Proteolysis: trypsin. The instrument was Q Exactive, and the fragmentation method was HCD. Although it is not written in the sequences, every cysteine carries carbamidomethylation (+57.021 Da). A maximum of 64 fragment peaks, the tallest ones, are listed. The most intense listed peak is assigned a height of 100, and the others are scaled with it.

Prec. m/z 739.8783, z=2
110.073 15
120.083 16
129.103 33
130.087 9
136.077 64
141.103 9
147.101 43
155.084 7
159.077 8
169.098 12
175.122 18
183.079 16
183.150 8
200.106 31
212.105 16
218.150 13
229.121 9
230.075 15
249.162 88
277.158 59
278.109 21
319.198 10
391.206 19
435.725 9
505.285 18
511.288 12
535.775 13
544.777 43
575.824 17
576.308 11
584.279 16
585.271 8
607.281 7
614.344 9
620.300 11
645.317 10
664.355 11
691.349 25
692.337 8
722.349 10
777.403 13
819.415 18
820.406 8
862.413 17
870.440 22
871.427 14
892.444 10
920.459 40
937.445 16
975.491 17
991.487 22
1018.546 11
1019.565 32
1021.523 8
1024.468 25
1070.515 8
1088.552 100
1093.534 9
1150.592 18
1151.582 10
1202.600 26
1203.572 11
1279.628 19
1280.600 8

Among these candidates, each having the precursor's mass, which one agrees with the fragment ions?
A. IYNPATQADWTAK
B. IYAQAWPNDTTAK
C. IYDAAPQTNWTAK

The answer is A. b and y ions with a match: 12 for A, 4 for B and 5 for C.

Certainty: high
Annotation:
* 129.103 = y1-H2O
* 130.087 = y1-NH3
* 136.077 = imm(Y)
* 141.103 = internal PA-CO
* 169.098 = internal PA
* 200.106 = internal QA
* 212.105 = internal NP
* 218.150 = y2
* 249.162 = a2
* 277.158 = b2
* 319.198 = y3
* 391.206 = b3
* 505.285 = y4
* 535.775 = y10-H2O 2+
* 544.777 = y10 2+
* 620.300 = y5
* 691.349 = y6
* 819.415 = y7
* 920.459 = y8
* 991.487 = y9
* 1070.515 = y10-H2O
* 1088.552 = y10
* 1202.600 = y11